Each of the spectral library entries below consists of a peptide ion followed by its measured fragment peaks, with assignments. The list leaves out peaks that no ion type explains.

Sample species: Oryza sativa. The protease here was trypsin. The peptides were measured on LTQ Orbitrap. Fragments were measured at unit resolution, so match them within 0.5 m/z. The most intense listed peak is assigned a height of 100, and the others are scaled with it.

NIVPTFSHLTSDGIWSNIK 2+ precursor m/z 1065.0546
  647.55/5 = y5
  817.43/23 = y7
  893.20/21 = y16-H2O 2+
  902.23/100 = y16 2+
  951.71/26 = y17 2+
  1008.33/6 = y18 2+
  1019.52/8 = y9
  1020.45/5 = y9 M+1
  1120.48/12 = y10
  1121.51/5 = y10 M+1
  1312.66/12 = b12
  1313.73/9 = b12 M+1
  1370.82/12 = y12
  1457.76/9 = y13
  1482.73/8 = b14
  1802.91/31 = y16
  1803.88/26 = y16 M+1
Certainty: very strong

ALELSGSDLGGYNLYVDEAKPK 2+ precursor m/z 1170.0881
  687.38/23 = y6
  755.28/15 = b8-H2O
  773.17/19 = b8
  786.38/26 = y7
  868.35/11 = b9-H2O
  913.62/14 = y17 2+
  949.40/32 = y8
  957.20/33 = y18 2+
  1013.86/40 = y19 2+
  1062.48/25 = y9
  1390.45/17 = b14
  1396.57/31 = y12
  1397.66/19 = y12 M+1
  1453.59/100 = y13
  1454.61/49 = y13 M+1
  1535.56/12 = b15-H2O
  1566.71/91 = y14
  1567.74/42 = y14 M+1
  1634.66/12 = b16-H2O
  1681.71/19 = y15
  1682.61/19 = y15 M+1
  1825.80/30 = y17
  1826.77/22 = y17 M+1
  1912.85/24 = y18
  1913.74/21 = y18 M+1
  1967.74/14 = b19
Certainty: very strong